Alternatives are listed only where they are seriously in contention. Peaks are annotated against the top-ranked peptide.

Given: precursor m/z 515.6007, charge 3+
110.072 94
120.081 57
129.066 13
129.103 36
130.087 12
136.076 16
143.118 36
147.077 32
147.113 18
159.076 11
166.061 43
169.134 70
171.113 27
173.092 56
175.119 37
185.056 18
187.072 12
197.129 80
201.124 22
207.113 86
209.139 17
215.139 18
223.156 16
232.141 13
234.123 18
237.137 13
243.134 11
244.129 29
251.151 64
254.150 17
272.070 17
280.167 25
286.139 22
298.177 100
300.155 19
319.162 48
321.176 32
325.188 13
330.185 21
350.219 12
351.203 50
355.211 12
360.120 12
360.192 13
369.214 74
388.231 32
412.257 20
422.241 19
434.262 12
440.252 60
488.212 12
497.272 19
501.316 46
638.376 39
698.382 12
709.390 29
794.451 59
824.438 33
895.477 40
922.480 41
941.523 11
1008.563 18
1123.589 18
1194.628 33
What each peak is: 175.119: y1+, 922.480: y8+, 187.072: b2+, 300.155: b3+, 159.076: a2+, 110.072: immonium H, 120.081: immonium F
Best candidate: ADLVSHPVEAFGFR
Confidence in the match: fairly high
Also possible: nothing close
Elemental formula: C71H105N19O20
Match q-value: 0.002
Protein match: Ribonuclease BN (rbn, A0ABY3Z727)
Stretches of unproven order: A1-D2, V4-H6, P7-F13

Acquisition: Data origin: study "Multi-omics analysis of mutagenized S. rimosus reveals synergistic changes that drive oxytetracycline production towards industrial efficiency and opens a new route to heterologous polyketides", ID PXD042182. Taxonomy: Streptomyces rimosus subsp. rimosus. Conditions of this sample: material: cells. Proteins were digested with trypsin. The peptides were measured on Q Exactive HF. Where isotope peaks gave a fragment's charge, it was converted to its singly charged m/z.